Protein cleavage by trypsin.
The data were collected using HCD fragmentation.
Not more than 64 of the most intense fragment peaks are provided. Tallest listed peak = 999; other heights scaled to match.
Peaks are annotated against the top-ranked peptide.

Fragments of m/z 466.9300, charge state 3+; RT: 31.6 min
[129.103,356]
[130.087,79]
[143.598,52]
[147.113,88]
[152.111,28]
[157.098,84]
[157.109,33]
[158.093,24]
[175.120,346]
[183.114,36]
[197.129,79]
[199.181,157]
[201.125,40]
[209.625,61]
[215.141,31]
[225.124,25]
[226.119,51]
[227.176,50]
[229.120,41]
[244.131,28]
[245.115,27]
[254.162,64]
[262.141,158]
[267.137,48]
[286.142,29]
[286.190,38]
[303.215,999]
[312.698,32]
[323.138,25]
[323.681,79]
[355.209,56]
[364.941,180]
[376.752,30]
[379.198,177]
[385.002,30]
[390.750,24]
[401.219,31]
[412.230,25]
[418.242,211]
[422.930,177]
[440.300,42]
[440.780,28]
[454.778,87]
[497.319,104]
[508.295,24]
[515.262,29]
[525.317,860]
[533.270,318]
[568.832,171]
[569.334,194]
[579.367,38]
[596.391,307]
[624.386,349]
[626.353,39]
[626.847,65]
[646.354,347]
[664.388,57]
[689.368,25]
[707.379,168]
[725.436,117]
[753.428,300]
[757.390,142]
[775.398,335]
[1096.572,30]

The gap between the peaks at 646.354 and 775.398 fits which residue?
Gap: 129.044 | Match: glutamine (Q) with deamidation | Residue mass: 129.043

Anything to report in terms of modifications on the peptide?
Modified: yes (deamidation on Q7).

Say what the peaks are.
* 175.120 = y1+
* 303.215 = y2+
* 152.111 = y2++
* 418.242 = y3+
* 209.625 = y3++
* 533.270 = y4+
* 267.137 = y4++
* 646.354 = y5+
* 323.681 = y5++
* 775.398 = y6+
* 254.162 = b2+
* 355.209 = b3+
* 525.317 = b5+
* 624.386 = b6+
* 312.698 = b6++
* 753.428 = b7+
* 1096.572 = b10+
* 157.109 = y1-H2O+
* 158.093 = y1-NH3+
* 286.190 = y2-NH3+
* 143.598 = y2-NH3++
* 401.219 = y3-NH3+
* 515.262 = y4-H2O+
* 757.390 = y6-H2O+
* 379.198 = y6-H2O++
* 508.295 = b5-NH3+
* 497.319 = a5+
* 596.391 = a6+
* 725.436 = a7+
* 129.103 = internal-GV-CO
* 157.098 = internal-GV
* 197.129 = internal-TL-H2O
* 201.125 = internal-VQ[Deamidated]-CO
* 215.141 = internal-TL
* 229.120 = internal-VQ[Deamidated]
* 244.131 = internal-DK
* 286.142 = internal-GVQ[Deamidated]

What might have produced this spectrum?
RPTLGVQ[Deamidated]LDDKR
Confidence in the match: almost certain
Not ruled out: none